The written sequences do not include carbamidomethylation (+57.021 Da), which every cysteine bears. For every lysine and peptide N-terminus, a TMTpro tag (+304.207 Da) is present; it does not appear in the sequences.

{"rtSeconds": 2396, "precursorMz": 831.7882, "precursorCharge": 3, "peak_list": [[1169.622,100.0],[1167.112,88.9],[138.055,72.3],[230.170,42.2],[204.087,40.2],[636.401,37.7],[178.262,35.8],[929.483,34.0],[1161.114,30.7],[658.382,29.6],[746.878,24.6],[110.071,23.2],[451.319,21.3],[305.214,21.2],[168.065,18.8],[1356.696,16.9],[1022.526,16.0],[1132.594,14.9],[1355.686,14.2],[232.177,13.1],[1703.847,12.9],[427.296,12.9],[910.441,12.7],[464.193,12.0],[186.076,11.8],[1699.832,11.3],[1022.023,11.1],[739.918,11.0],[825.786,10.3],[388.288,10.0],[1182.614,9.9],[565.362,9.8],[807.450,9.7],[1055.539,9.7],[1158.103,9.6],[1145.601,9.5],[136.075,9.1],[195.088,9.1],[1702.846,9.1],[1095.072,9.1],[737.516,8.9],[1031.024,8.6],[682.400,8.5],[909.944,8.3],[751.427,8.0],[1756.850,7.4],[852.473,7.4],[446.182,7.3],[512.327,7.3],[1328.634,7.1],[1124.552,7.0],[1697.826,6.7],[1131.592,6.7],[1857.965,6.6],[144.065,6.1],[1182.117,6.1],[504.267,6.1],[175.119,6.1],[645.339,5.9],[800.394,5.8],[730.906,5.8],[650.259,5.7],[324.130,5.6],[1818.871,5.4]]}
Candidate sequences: no confident match

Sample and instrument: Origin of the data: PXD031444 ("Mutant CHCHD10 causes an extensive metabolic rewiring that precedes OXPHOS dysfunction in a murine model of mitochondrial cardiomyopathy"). Sampled organism(s): Mus musculus. The study asks how mutant CHCHD10 drives metabolic rewiring and the mitochondrial integrated stress response in the heart before bioenergetic failure. Heart tissue from CHCHD10 knock-in mutant mice and wild-type controls was profiled by proteomics. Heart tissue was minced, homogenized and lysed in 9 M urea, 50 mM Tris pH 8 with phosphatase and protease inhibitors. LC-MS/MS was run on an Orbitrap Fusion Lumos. The sample: material: heart. The proteins underwent trypsin digestion. The fragmentation method was HCD, and the measurements were made on Orbitrap Fusion Lumos.